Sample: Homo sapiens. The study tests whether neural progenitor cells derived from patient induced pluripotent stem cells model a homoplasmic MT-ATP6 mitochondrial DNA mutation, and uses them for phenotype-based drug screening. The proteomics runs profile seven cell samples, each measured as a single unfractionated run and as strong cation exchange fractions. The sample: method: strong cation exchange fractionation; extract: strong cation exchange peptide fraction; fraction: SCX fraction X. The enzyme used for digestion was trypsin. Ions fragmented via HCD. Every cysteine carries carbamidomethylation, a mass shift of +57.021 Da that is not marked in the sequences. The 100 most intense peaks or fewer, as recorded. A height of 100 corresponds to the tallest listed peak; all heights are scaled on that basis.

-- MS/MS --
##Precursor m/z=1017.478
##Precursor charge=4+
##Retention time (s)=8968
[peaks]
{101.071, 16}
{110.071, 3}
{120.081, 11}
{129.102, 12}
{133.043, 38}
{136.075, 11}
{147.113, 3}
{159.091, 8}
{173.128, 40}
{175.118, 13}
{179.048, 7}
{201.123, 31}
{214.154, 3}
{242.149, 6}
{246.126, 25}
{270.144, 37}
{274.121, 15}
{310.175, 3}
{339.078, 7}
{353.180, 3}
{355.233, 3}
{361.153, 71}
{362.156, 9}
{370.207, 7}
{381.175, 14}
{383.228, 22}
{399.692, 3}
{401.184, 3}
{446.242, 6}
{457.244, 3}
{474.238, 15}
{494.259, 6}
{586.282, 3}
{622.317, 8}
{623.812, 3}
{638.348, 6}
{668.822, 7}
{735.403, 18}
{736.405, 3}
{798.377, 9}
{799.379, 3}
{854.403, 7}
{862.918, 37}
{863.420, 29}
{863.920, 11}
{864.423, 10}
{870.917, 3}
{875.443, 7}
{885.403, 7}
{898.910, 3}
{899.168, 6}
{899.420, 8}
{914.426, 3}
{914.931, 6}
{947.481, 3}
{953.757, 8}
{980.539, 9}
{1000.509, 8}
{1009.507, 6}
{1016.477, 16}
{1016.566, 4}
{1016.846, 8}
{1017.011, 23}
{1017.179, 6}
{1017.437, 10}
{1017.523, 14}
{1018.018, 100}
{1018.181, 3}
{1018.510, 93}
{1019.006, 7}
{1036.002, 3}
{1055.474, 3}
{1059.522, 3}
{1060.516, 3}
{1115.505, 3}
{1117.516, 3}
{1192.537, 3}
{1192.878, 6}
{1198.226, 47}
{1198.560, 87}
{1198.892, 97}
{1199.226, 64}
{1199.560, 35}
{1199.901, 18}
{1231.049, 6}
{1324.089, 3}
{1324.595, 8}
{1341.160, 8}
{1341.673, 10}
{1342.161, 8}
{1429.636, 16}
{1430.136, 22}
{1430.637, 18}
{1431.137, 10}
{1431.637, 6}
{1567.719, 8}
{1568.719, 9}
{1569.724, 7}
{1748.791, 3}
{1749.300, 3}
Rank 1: TVCLPPADLQLPDWTECELSGYGKHEALSPFYSER via the M+1 peak (0.55); alternatively TVCLPPADLQ[Deamidated]LPDWTECELSGYGKHEALSPFYSER (0.35)
Deamidation and a 13C precursor both add about 1 Da.
Protein: Tissue-type plasminogen activator (PLAT, P00750); Protein positions: 428-462; Species: Homo sapiens; Neutral mass: 4065.883 Da (M+1 peak)
Fragment assignments for the leading candidate: 101.071 [imm(Q)] | 110.071 [imm(H)] | 120.081 [imm(F)] | 133.043 [imm(C(cam))] | 136.075 [imm(Y)] | 159.091 [imm(W)] | 173.128 [a2] | 175.118 [y1] | 201.123 [b2] | 355.233 [int. LQL] | 361.153 [b3] | 362.156 [b3+i] | 381.175 [int. PPAD] | 399.692 [y6²⁺] | 446.242 [a4] | 474.238 [b4] | 494.259 [int. PPADL] | 622.317 [int. PPADLQ] | 638.348 [int. PADLQL] | 798.377 [y6] | 799.379 [y6+i] | 854.403 [b8] | 870.917 [y15²⁺] | 885.403 [y7] | 914.426 [y16²⁺] | 914.931 [y16²⁺+i] | 1115.505 [y19²⁺] | 1198.226 [y31³⁺] | 1198.560 [y31³⁺+i] | 1198.892 [y31³⁺+2i] | 1199.226 [y31³⁺+3i] | 1429.636 [y24²⁺] | 1430.136 [y24²⁺+i] | 1430.637 [y24²⁺+2i] | 1431.137 [y24²⁺+3i]